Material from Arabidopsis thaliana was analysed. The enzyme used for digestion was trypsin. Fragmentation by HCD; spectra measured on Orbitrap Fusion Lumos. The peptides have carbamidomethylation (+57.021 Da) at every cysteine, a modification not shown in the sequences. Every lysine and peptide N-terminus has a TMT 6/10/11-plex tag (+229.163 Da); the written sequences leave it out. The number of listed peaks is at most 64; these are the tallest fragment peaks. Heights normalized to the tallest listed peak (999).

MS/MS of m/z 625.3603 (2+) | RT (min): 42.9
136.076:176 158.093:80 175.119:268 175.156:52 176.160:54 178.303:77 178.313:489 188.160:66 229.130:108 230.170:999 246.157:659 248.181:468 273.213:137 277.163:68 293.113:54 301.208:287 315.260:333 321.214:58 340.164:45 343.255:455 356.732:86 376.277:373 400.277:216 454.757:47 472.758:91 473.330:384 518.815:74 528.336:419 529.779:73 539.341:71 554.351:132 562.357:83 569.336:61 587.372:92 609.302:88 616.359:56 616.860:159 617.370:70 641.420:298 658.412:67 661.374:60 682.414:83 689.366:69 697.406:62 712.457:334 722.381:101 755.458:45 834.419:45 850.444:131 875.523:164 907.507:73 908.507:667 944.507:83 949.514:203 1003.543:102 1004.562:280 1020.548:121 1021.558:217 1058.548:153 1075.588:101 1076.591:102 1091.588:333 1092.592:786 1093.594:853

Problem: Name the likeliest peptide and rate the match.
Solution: AVQIAYEAR
Confidence: 99%

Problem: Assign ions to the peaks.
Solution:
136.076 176 immonium Y
158.093 80 y1-NH3
175.119 268 y1
175.156 52 none
176.160 54 none
178.303 77 none
178.313 489 none
188.160 66 none
229.130 108 y2-NH3
230.170 999 whole tag
246.157 659 y2
248.181 468 none
273.213 137 a1
277.163 68 none
293.113 54 none
301.208 287 b1
315.260 333 none
321.214 58 none
340.164 45 none
343.255 455 none
356.732 86 none
376.277 373 none
400.277 216 b2
454.757 47 none
472.758 91 none
473.330 384 none
518.815 74 none
528.336 419 b3
529.779 73 none
539.341 71 none
554.351 132 none
562.357 83 none
569.336 61 none
587.372 92 none
609.302 88 y5
616.359 56 precursor-H2O²⁺
616.860 159 none
617.370 70 none
641.420 298 b4
658.412 67 none
661.374 60 none
682.414 83 none
689.366 69 none
697.406 62 none
712.457 334 b5
722.381 101 y6
755.458 45 none
834.419 45 none
850.444 131 y7
875.523 164 b6
907.507 73 none
908.507 667 none
944.507 83 none
949.514 203 y8
1003.543 102 none
1004.562 280 b7
1020.548 121 none
1021.558 217 none
1058.548 153 none
1075.588 101 none
1076.591 102 none
1091.588 333 none
1092.592 786 none
1093.594 853 none

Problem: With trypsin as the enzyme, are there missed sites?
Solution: No, none.

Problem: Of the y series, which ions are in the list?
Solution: y1, y2, y5, y6, y7 and y8.

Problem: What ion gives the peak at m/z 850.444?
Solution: m/z 850.444 represents y7, namely the last 7 residues (QIAYEAR), charge 1+.

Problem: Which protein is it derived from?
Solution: 4-hydroxy-3-methylbut-2-enyl diphosphate reductase, chloroplastic (ISPH, Q94B35), residues 128 to 136; the same sequence is also encoded elsewhere (other genes: 2).